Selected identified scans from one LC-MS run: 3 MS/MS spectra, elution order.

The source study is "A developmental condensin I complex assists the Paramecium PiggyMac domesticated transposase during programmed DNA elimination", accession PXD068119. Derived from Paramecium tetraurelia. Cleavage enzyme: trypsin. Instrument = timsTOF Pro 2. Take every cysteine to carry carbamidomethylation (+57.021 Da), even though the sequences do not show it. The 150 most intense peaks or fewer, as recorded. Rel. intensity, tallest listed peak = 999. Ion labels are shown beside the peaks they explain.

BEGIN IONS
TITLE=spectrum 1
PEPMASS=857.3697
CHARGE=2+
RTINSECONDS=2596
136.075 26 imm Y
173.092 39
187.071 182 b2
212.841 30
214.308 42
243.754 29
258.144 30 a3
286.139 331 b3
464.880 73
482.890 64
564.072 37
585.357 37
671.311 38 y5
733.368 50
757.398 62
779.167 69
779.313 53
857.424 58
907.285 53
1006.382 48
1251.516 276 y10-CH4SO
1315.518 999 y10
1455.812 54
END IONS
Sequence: GEVIPCEEEM(+15.99)DVYK
Estimated probability: 0.90
Runners-up: none

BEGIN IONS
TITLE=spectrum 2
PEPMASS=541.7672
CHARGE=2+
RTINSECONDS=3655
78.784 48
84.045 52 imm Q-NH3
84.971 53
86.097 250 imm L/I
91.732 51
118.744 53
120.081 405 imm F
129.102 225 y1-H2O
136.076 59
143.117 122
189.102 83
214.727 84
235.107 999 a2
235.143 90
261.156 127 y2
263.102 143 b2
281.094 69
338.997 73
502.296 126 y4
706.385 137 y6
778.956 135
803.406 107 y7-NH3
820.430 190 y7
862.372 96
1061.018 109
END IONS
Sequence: DFNGFLQNK
Estimated probability: 0.99
Runners-up: none

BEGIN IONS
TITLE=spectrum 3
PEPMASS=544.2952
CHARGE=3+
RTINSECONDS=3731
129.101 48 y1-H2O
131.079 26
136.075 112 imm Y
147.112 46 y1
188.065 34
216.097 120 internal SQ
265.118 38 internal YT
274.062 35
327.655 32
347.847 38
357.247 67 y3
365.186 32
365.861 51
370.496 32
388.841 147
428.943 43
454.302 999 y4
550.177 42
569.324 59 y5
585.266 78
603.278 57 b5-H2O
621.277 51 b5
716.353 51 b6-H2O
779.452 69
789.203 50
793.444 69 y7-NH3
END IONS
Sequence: QEVYTLSQIDPPIK
Estimated probability: 0.90
Runners-up: none